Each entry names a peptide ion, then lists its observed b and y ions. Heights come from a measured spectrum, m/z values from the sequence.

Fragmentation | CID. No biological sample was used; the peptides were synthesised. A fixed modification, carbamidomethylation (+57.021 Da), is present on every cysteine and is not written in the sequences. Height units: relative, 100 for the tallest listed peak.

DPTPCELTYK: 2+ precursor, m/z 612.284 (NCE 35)
213.087 4 b(2)
310.176 2 y(2)
314.135 27 b(3)
407.194 3 y(6) 2+
411.224 5 y(3)
455.721 23 y(7) 2+
506.244 50 y(8) 2+
524.308 3 y(4)
554.771 10 y(9) 2+
571.218 2 b(5)
653.350 2 y(5)
700.261 2 b(6)
813.381 9 y(6)
910.434 100 y(7)
914.392 3 b(8)
1011.482 9 y(8)
1077.456 4 b(9)

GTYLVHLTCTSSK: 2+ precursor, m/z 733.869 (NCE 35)
321.177 2 y(3)
322.140 5 b(3)
422.225 3 y(4)
435.224 10 b(4)
467.227 6 y(8) 2+
516.761 20 y(9) 2+
534.292 9 b(5)
573.784 10 b(10) 2+
582.255 10 y(5)
654.834 15 y(11) 2+
671.351 17 b(6)
683.303 29 y(6)
705.358 2 y(12) 2+
784.435 19 b(7)
796.387 34 y(7)
885.483 9 b(8)
933.446 100 y(8)
1032.514 33 y(9)
1045.514 4 b(9)
1145.598 5 y(10)
1146.561 4 b(10)
1233.593 2 b(11)
1320.625 3 b(12)

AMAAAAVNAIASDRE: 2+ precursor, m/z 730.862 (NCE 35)
274.122 5 b(3)
304.162 9 y(2)
345.159 6 b(4)
416.196 13 b(5)
419.188 16 y(3)
487.233 24 b(6)
487.749 10 y(9) 2+
506.221 88 y(4)
558.786 12 y(11) 2+
577.258 100 y(5)
586.302 36 b(7)
594.304 4 y(12) 2+
629.823 7 y(13) 2+
657.335 56 b(14) 2+
690.342 34 y(6)
695.343 3 y(14) 2+
700.345 14 b(8)
761.379 23 y(7)
771.382 23 b(9)
875.422 75 y(8)
884.466 71 b(10)
955.503 55 b(11)
974.490 46 y(9)
1042.535 13 b(12)
1045.527 42 y(10)
1116.564 18 y(11)
1157.562 7 b(13)
1187.601 7 y(12)
1258.639 5 y(13)
1313.663 2 b(14)

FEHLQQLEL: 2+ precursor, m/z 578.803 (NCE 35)
261.145 5 y(2)
374.229 3 y(3)
414.177 2 b(3)
440.748 4 y(7) 2+
448.735 9 b(7) 2+
502.287 5 y(4)
505.269 6 y(8) 2+
513.256 100 b(8) 2+
527.261 3 b(4)
630.346 2 y(5)
655.320 11 b(5)
783.378 10 b(6)
880.489 1 y(7)
896.462 30 b(7)
1025.505 13 b(8)

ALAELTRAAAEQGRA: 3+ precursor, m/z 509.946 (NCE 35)
185.128 3 b(2)
256.166 17 b(3)
280.643 4 y(5) 2+
303.178 19 y(3)
316.162 6 y(6) 2+
351.680 3 y(7) 2+
378.224 1 b(7) 2+
413.743 45 b(8) 2+
431.236 29 y(4)
449.261 35 b(9) 2+
465.249 3 y(9) 2+
484.780 42 b(10) 2+
498.292 3 b(5)
549.301 22 b(11) 2+
560.279 57 y(5)
613.330 13 b(12) 2+
631.316 20 y(6)
636.836 100 y(12) 2+
641.841 6 b(13) 2+
702.353 20 y(7)
719.892 14 b(14) 2+
728.897 10 y(14) 2+
826.478 6 b(8)
897.515 10 b(9)
968.552 9 b(10)

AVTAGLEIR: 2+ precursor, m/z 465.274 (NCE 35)
171.113 20 b(2)
175.119 4 y(1)
272.160 14 b(3)
288.203 14 y(2)
343.198 14 b(4)
380.222 76 y(7) 2+
400.219 8 b(5)
417.246 20 y(3)
513.303 12 b(6)
530.330 16 y(4)
587.351 76 y(5)
642.346 6 b(7)
658.388 27 y(6)
755.430 6 b(8)
759.436 100 y(7)

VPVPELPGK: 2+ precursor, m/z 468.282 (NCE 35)
197.128 32 b(2)
296.197 27 b(3)
301.187 7 y(3)
320.687 10 y(6) 2+
370.221 18 y(7) 2+
393.250 1 b(4)
414.271 6 y(4)
418.747 78 y(8) 2+
522.292 3 b(5)
543.314 3 y(5)
635.376 6 b(6)
640.366 100 y(6)
739.435 23 y(7)
789.451 3 b(8)
836.488 5 y(8)

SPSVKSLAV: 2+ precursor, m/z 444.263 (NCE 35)
185.092 47 b(2)
189.123 18 y(2)
272.124 6 b(3)
350.205 1 b(7) 2+
352.221 9 y(7) 2+
371.193 10 b(4)
385.724 28 b(8) 2+
389.239 3 y(4)
400.747 70 y(8) 2+
499.287 8 b(5)
517.334 38 y(5)
586.320 13 b(6)
616.403 15 y(6)
699.404 28 b(7)
703.435 71 y(7)
770.441 100 b(8)
800.488 2 y(8)

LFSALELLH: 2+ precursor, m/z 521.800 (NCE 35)
156.077 5 y(1)
261.160 26 b(2)
269.161 3 y(2)
348.192 6 b(3)
382.245 15 y(3)
391.724 3 y(7) 2+
419.229 4 b(4)
465.258 17 y(8) 2+
511.287 16 y(4)
532.313 4 b(5)
624.372 17 y(5)
661.356 4 b(6)
695.409 11 y(6)
774.440 3 b(7)
782.441 100 y(7)
887.524 3 b(8)
929.509 6 y(8)

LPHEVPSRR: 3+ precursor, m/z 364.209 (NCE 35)
211.144 20 b(2)
307.690 20 y(5) 2+
372.212 27 y(6) 2+
440.741 100 y(7) 2+
489.267 40 y(8) 2+

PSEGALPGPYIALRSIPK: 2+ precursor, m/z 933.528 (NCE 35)
314.135 1 b(3)
371.156 2 b(4)
442.193 4 b(5)
555.277 11 b(6)
600.383 2 y(5)
652.330 2 b(7)
656.393 6 y(12) 2+
709.352 1 b(8)
711.891 2 b(14) 2+
713.467 6 y(6)
748.453 1 y(14) 2+
755.407 7 b(15) 2+
776.964 7 y(15) 2+
784.504 6 y(7)
811.949 10 b(16) 2+
841.485 4 y(16) 2+
860.475 4 b(17) 2+
885.001 3 y(17) 2+
897.588 5 y(8)
969.468 2 b(10)
1082.552 2 b(11)
1157.704 4 y(10)
1214.726 6 y(11)
1266.673 1 b(13)
1311.778 100 y(12)
1422.774 1 b(14)
1424.862 6 y(13)
1509.806 1 b(15)
1552.921 1 y(15)
1622.890 29 b(16)

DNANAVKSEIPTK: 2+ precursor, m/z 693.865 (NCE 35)
230.077 10 b(2)
248.160 6 y(2)
301.114 6 b(3)
345.213 100 y(3)
400.698 2 b(8) 2+
415.157 5 b(4)
451.271 3 y(8) 2+
458.297 70 y(4)
486.194 32 b(5)
486.790 6 y(9) 2+
543.811 20 y(10) 2+
570.288 4 b(11) 2+
579.330 26 y(11) 2+
585.263 24 b(6)
587.340 9 y(5)
620.812 3 b(12) 2+
636.351 74 y(12) 2+
674.372 57 y(6)
713.358 2 b(7)
800.390 6 b(8)
802.467 71 y(7)
901.535 48 y(8)
929.432 48 b(9)
972.572 27 y(9)
1042.516 71 b(10)
1086.615 16 y(10)
1139.569 2 b(11)
1157.652 5 y(11)
1240.617 8 b(12)

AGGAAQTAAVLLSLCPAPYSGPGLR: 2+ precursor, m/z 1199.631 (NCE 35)
442.277 2 y(4)
456.220 1 b(6)
499.299 3 y(5)
586.331 5 y(6)
628.305 2 b(8)
699.342 3 b(9)
749.394 1 y(7)
798.410 8 b(10)
846.447 36 y(8)
850.464 2 y(16) 2+
911.495 13 b(11)
917.484 6 y(9)
921.501 1 y(18) 2+
972.025 2 y(19) 2+
1014.537 100 y(10)
1024.579 22 b(12)
1036.054 2 y(20) 2+
1071.572 4 y(21) 2+
1107.091 2 y(22) 2+
1111.611 10 b(13)
1135.602 9 y(23) 2+
1164.112 5 y(24) 2+
1174.567 87 y(11)
1224.695 4 b(14)
1287.651 28 y(12)
1374.683 65 y(13)
1384.725 22 b(15)
1481.778 1 b(16)
1487.767 29 y(14)
1552.815 10 b(17)
1600.852 26 y(15)
1699.920 8 y(16)
1770.957 7 y(17)
1812.931 3 b(19)
1841.994 3 y(18)
1899.963 3 b(20)
1943.042 2 y(19)
1956.985 2 b(21)